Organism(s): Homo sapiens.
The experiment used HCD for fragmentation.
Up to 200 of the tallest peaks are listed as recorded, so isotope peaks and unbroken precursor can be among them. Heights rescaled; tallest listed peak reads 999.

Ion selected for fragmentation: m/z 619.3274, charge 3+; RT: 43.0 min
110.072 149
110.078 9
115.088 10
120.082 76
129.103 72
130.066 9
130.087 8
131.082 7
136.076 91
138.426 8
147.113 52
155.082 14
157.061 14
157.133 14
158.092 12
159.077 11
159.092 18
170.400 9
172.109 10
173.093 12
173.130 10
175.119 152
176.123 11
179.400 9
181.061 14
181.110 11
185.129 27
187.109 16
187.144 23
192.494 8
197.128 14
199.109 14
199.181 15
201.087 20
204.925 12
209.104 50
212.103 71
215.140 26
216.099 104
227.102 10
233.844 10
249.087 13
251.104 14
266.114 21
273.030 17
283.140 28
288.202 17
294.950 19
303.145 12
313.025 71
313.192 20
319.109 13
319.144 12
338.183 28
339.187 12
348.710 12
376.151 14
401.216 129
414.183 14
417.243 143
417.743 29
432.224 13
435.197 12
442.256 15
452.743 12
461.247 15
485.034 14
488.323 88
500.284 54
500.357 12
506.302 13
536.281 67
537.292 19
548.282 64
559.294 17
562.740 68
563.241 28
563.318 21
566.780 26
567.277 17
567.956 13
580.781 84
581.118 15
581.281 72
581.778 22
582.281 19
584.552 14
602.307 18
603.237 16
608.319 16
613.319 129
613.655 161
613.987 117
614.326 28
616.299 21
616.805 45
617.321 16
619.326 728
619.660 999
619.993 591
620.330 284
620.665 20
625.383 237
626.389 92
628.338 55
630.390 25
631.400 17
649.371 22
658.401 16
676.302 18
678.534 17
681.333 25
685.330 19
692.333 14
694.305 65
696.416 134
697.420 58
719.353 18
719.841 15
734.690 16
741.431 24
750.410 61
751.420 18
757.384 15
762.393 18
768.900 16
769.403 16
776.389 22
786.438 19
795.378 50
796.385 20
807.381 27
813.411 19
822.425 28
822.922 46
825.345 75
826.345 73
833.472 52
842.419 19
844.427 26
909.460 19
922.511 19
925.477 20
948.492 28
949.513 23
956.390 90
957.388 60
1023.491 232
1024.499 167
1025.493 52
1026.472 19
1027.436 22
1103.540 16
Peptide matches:
* YRDFVNLDHAHSLLR - confident
PTMs: none
Chemical formula: C83H126N26O23
Precursor mass error: +6.2 ppm
Explained intensity: 66%
Bond coverage: 11 of 14
Protein's organism: Homo sapiens
Precursor neutral mass: 1854.960 Da
Stretches of unproven order: Y1-R2, F4-V5, S12-L13
Explained peaks:
- 110.072: immonium H
- 120.082: immonium F
- 136.076: immonium Y
- 158.092: y1-17
- 175.119: y1
- 176.123: y1 M+1
- 181.110: HA-28 internal
- 209.104: HA internal
- 288.202: y2
- 303.145: b2-17
- 313.192: y5^2
- 338.183: HSL internal
- 339.187: HSL internal M+1
- 348.710: y6^2
- 417.243: y7^2
- 417.743: y7^2 M+1
- 435.197: b3
- 488.323: y4
- 580.781: b9^2
- 581.281: b9^2 M+1
- 581.778: b9^2 M+2
- 582.281: b9^2 M+3
- 613.319: prec-18^3
- 613.655: prec-17^3
- 613.987: prec-17^3 M+1
- 614.326: prec-17^3 M+2
- 616.299: b10^2
- 619.326: prec^3
- 619.660: prec^3 M+1
- 619.993: prec^3 M+2
- 620.330: prec^3 M+3
- 625.383: y5
- 626.389: y5 M+1
- 676.302: b11-17^2
- 681.333: b5
- 696.416: y6
- 697.420: y6 M+1
- 719.841: b12-17^2
- 768.900: y13^2
- 769.403: y13^2 M+1
- 795.378: b6
- 796.385: b6 M+1
- 833.472: y7
- 948.492: y8
- 1023.491: b8
- 1024.499: b8 M+1